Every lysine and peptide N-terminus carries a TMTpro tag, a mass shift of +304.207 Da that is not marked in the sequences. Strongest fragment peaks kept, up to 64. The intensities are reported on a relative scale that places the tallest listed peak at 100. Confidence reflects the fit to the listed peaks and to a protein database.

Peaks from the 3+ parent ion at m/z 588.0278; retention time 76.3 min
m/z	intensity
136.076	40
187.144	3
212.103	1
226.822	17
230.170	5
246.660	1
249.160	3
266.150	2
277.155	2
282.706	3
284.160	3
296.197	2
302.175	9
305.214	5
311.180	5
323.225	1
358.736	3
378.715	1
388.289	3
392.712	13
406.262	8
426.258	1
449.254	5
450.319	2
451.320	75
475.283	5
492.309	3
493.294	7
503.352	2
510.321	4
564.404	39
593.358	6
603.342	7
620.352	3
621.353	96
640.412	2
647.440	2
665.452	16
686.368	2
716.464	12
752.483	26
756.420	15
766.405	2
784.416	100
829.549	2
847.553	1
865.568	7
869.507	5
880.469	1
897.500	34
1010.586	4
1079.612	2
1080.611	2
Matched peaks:
| m/z | ion |
|---|---|
| 451.320 | y1+ |
| 564.404 | y2+ |
| 282.706 | y2++ |
| 665.452 | y3+ |
| 752.483 | y4+ |
| 865.568 | y5+ |
| 406.262 | b1+ |
| 493.294 | b2+ |
| 621.353 | b3+ |
| 784.416 | b4+ |
| 897.500 | b5+ |
| 1010.586 | b6+ |
| 647.440 | y3-H2O+ |
| 847.553 | y5-H2O+ |
| 475.283 | b2-H2O+ |
| 603.342 | b3-H2O+ |
| 766.405 | b4-H2O+ |
| 880.469 | b5-NH3+ |
| 1079.612 | b7-H2O+ |
| 593.358 | a3+ |
| 756.420 | a4+ |
| 869.507 | a5+ |
| 249.160 | int YL-CO |
| 277.155 | int YL |
| 136.076 | imm(Y) |
| 305.214 | tag ion |
| 1080.611 | b7-H2O+ 13C |
Peptide call: TSQYLLSTLK - 90%
PTMs: only the fixed ones; Chemical formula: C68[13C]14H138N14[15N]4O23; Precursor mass error: +4.7 ppm; Share of listed intensity explained: 83%; Bond coverage: 9 of 9; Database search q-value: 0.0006

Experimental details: Proteins were cut into peptides with trypsin. Spectra from Orbitrap Fusion Lumos.